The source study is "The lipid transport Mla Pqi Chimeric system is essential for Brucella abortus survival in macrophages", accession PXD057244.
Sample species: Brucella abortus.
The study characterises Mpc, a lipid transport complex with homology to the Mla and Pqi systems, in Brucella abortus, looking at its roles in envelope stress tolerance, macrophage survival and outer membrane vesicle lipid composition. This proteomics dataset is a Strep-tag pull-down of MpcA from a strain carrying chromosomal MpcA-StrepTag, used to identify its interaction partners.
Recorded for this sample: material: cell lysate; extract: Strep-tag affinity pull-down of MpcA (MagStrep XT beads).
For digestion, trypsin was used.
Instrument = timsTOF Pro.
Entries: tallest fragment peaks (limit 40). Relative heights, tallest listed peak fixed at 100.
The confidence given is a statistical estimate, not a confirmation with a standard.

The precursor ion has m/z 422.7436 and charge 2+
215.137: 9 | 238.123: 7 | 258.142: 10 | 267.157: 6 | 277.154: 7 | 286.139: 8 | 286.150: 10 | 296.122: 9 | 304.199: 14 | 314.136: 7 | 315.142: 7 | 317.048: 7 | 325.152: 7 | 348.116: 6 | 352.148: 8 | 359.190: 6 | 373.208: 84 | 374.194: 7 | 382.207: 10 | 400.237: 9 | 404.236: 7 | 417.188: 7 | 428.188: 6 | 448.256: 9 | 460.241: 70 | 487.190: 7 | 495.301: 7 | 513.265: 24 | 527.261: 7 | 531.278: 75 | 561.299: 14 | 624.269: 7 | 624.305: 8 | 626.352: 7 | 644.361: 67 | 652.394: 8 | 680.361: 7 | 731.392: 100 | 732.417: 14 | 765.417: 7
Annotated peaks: y2-H2O = 258.142 | int(SPE-H2O) = 296.122 | int(SPE) = 314.136 | int(SIAS) = 359.190 | y3 = 373.208 | y4 = 460.241 | y5-H2O = 513.265 | y5 = 531.278 | y6-H2O = 626.352 | y6 = 644.361 | b7-H2O = 680.361 | y7 = 731.392
Candidate peptides:
1. ISIASPEK: near certain, 99%
Modified residues: none
Molecular formula: C37H65N9O13
Calculated mass: 843.4702 Da
Error: +2.9 ppm
Explained intensity: 67%
Protein: DNA-directed RNA polymerase subunit beta' (rpoC, Q57CP9)
Residues: 23-30
Neutral mass: 843.473 Da